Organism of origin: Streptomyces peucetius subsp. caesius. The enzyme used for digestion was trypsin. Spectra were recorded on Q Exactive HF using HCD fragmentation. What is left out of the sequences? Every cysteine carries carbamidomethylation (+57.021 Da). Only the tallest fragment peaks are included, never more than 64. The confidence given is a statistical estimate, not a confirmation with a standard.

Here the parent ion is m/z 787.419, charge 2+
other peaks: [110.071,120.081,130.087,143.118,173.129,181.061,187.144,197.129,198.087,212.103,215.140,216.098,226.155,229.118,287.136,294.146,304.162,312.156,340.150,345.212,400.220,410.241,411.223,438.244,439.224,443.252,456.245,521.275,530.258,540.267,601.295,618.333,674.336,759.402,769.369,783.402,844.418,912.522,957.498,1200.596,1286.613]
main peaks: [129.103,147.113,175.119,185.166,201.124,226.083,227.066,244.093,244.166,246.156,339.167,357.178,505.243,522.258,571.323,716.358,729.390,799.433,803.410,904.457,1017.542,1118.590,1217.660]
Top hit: QDLVTLTGQLCTPK
Match confidence: secure
PTMs: only the fixed ones
Formula: C67H116N18O23S
Monoisotopic mass: 1572.8181 Da
Observed mass: 1572.823 Da
Residues the ladder does not order: Q1-D2, G8-Q9
Peak annotations: 129.103 (y1-H2O), 130.087 (y1-NH3), 147.113 (y1), 173.129 (internal VT-CO), 187.144 (internal TL-CO), 197.129 (internal TL-H2O), 201.124 (internal VT), 215.140 (internal TL), 216.098 (a2), 226.083 (b2-H2O), 226.155 (y2-H2O), 227.066 (b2-NH3), 229.118 (internal DL), 244.093 (b2), 244.166 (y2), 287.136 (internal TGQ), 339.167 (b3-H2O), 340.150 (b3-NH3), 345.212 (y3), 357.178 (b3), 400.220 (internal LTGQ), 439.224 (b4-NH3), 456.245 (b4), 505.243 (y4), 540.267 (b5-NH3), 618.333 (y5), 803.410 (y7), 904.457 (y8), 1017.542 (y9), 1118.590 (y10), 1217.660 (y11)